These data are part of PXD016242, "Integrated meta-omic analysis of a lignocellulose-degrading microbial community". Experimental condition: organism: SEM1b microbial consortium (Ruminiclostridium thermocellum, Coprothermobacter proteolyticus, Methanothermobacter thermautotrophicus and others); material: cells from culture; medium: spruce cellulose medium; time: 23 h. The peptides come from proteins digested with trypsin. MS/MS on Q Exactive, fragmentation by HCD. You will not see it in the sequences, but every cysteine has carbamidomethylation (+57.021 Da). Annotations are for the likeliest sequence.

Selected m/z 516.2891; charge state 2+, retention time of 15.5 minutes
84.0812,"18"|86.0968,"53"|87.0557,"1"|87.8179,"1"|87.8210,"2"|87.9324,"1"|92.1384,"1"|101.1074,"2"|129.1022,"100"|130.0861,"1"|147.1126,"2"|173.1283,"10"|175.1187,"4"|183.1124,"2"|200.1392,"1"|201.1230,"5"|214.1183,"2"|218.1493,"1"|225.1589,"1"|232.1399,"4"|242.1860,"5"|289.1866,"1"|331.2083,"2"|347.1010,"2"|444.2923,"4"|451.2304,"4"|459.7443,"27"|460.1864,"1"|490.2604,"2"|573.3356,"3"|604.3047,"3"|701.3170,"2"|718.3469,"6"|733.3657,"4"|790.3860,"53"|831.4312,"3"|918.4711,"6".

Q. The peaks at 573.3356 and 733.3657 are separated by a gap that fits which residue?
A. The residue mass of cysteine (C) with carbamidomethylation is 160.0306, which matches the gap of 160.0301.

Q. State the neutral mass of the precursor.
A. The m/z less the proton mass (1.00728), all multiplied by 2, is 1030.564 Da.

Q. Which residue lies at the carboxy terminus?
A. R (arginine).

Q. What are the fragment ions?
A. 790.39 y7 | 86.10 imm. L/I | 459.74 y8(2+) | 84.08 imm. K-NH3 | 242.19 b2 | 444.29 y4 | 733.37 y6 | 451.23 y8-NH3(2+) | 232.14 y2 | 175.12 y1 | 573.34 y5 | 331.21 y3 | 347.10 internal GCE | 101.11 imm. K | 225.16 b2-NH3 | 460.19 internal GCEL

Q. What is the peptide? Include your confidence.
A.
1. IKGCELVGR (0.99)

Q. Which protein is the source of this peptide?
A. 3-phosphoshikimate 1-carboxyvinyltransferase (aroA, A3DK03, Acetivibrio thermocellus), residues 288 to 296.

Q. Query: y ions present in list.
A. y1, y2, y3, y4, y5, y6, y7 and y8.

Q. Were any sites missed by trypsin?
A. Missed cleavage count: 1; located after K2.